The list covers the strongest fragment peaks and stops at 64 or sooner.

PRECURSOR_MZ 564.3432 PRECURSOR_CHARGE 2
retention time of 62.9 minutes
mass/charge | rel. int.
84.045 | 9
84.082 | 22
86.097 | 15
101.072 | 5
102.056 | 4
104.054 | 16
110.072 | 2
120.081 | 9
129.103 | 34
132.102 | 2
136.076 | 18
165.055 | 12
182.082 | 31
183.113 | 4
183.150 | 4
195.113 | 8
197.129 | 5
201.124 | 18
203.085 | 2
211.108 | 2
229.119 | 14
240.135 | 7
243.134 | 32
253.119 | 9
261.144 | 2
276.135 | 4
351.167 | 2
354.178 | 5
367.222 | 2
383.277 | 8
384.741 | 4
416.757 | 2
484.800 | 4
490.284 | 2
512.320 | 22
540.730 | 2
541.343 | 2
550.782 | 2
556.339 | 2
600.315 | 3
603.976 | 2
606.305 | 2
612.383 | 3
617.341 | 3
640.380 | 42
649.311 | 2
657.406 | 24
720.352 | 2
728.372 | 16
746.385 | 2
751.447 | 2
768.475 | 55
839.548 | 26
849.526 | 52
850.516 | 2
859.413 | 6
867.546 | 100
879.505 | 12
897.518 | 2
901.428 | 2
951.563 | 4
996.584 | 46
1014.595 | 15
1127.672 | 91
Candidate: RLLEQKVEL
Certainty: secure
Modified residues: none | Explained intensity: 57% | Bond coverage: 6 of 8 | Protein: Pinin (PNN, Q9H307) | Measured neutral mass: 1126.672 Da
Ion assignments:
132.102  y1
261.144  y2
383.277  b3
512.320  b4
640.380  b5
768.475  b6
384.741  b6 2+
867.546  b7
996.584  b8
243.134  y2-H2O
751.447  b6-NH3
849.526  b7-H2O
850.516  b7-NH3
490.284  b8-NH3 2+
612.383  a5
839.548  a7
201.124  int(VE-CO)
211.108  int(VE-H2O)
229.119  int(VE)
84.045  immonium E-H2O
84.082  immonium K-NH3
86.097  immonium L/I
101.072  immonium Q
102.056  immonium E

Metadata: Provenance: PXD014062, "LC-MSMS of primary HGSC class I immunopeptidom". Species: Homo sapiens. Sample conditions: material: ovarian tumor tissue; clinical group: high-grade serous ovarian carcinoma; extract: MHC class I immunoprecipitated peptides (W6/32). The peptides were measured without protease digestion. Acquired on Q Exactive HF.